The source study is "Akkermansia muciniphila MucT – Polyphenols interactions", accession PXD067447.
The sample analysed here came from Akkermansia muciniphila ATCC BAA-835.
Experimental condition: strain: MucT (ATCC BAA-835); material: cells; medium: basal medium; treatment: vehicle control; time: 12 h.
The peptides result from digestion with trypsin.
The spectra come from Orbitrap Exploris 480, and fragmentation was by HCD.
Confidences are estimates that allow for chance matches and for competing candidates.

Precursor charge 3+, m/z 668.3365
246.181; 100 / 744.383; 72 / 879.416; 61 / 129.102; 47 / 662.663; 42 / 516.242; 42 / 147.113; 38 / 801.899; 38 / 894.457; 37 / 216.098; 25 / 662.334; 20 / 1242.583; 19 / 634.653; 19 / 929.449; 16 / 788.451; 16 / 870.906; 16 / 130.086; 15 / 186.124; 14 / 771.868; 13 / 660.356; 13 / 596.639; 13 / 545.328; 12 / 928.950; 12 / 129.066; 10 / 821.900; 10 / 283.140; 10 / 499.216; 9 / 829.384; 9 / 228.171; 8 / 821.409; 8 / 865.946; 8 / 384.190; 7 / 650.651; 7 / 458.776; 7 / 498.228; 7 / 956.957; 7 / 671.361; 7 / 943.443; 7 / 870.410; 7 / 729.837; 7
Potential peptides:
1. TNGKDPSEEEKKDLADVK 0.99
Modified residues: none; Chemical formula: C83H139N23O34; Calculated mass: 2001.9855 Da; Cleavages seen: 12 of 17; Protein: Glycosyl hydrolase (Amuc_1120, B2UR61); Position in protein: 511-528; Protein's organism: Akkermansia muciniphila; Measured neutral mass: 2001.988 Da; Order taken from the database: P6-E10, L14-A15
Annotation: 246.181 [y2+]; 744.383 [y13++]; 879.416 [b16++]; 129.102 [y1-H2O+]; 662.663 [p-NH3+++]; 516.242 [b5+]; 147.113 [y1+]; 801.899 [y14++]; 894.457 [y16++]; 216.098 [b2+]; 662.334 [p-H2O+++]; 634.653 [y17+++]; 929.449 [b17++ iso1]; 788.451 [y7+]; 870.906 [b16-NH3++]; 130.086 [y1-NH3+]; 186.124 [internal GK]; 660.356 [y6+]; 596.639 [y16+++]; 545.328 [y5+]; 928.950 [b17++]; 821.900 [b15++]; 499.216 [b5-NH3+]; 228.171 [y2-H2O+]; 865.946 [y15++]; 384.190 [b4-NH3+]; 458.776 [y8++]; 498.228 [b5-H2O+]; 870.410 [b16-H2O++]; 729.837 [b13++]